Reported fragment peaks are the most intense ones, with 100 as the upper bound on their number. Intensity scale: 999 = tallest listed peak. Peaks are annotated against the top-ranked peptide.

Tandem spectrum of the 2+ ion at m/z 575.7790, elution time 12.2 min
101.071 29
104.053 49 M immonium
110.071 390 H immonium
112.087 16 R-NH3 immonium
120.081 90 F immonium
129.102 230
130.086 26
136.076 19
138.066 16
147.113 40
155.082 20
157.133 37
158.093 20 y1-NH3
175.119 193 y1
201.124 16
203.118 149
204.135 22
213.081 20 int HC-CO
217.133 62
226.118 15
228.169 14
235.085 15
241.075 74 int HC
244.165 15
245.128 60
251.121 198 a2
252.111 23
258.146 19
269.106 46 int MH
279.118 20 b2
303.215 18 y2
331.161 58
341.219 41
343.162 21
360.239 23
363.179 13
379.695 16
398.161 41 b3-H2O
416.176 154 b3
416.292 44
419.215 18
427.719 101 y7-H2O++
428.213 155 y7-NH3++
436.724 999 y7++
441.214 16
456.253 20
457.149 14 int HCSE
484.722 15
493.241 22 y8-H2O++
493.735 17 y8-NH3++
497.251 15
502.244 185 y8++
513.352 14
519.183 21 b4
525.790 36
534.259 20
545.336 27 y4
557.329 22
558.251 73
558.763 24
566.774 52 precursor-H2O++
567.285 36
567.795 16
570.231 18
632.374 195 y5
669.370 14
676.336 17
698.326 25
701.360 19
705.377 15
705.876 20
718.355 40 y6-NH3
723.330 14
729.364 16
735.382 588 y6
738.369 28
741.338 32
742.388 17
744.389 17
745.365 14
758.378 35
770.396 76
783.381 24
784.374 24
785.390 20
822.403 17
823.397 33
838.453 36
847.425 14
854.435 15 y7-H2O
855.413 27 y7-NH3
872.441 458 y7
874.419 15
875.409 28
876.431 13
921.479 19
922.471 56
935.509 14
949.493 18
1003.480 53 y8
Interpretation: FMHCSELKR
Confidence in the match: almost certain
Modified residues: none
Molecular formula: C49H79N15O13S2
Theoretical neutral mass: 1149.5423 Da
Share of listed intensity explained: 67%
Measured neutral mass: 1149.543 Da

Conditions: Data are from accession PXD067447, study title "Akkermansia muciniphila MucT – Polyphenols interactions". In terms of species, the sample is from Akkermansia muciniphila ATCC BAA-835. Experimental condition: strain: MucT (ATCC BAA-835); material: cells; medium: basal medium; treatment: vehicle control; time: 12 h. The protease used was trypsin. The instrument was Orbitrap Exploris 480, and the fragmentation method was HCD.